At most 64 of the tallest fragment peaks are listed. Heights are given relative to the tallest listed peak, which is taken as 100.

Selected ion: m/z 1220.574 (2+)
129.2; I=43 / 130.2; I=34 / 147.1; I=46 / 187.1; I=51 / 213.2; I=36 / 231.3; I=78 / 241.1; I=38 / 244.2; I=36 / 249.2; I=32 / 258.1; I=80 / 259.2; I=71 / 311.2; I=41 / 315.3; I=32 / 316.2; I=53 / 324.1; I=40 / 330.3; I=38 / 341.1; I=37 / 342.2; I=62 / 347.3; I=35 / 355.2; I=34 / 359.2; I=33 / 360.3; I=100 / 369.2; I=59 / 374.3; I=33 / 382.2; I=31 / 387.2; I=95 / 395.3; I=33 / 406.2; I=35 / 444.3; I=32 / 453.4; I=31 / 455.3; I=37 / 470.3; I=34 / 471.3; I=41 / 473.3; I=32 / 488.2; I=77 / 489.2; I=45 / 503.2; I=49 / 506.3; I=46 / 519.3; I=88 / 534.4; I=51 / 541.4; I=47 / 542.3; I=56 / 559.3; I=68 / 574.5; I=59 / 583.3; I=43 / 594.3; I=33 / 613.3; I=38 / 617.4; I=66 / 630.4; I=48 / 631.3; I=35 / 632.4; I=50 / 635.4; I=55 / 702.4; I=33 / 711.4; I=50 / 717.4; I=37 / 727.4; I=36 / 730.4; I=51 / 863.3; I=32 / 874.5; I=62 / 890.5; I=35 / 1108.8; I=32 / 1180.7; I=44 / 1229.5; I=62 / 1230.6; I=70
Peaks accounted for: 147.1 y1; 342.2 b3-18; 347.3 y3; 360.3 b3; 488.2 b4; 519.3 y5; 559.3 b5; 632.4 y6
Match: TEEQASSVEETAASMEQITATVK, probability 90%; AGEEFTIDVTFPEEYHAENLK via the M+1 peak, probability 5%
The fragments do not clearly separate these candidates.
Molecular formula: C99H166N26O43S
Monoisotopic mass: 2439.1323 Da
Cleavages seen: 7 of 22
Precursor neutral mass: 2439.133 Da
Residues whose order the peaks leave open: T1-E3, S6-Q17, T19-A20, T21-V22

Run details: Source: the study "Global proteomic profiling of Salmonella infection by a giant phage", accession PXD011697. Organism: Salmonella phage SPN3US. Sample details: material: cells; medium: M9CA medium with glucose. Protein cleavage by trypsin. Data acquired on Orbitrap Fusion Lumos. Fragments were measured at unit resolution, so match them within 0.5 m/z.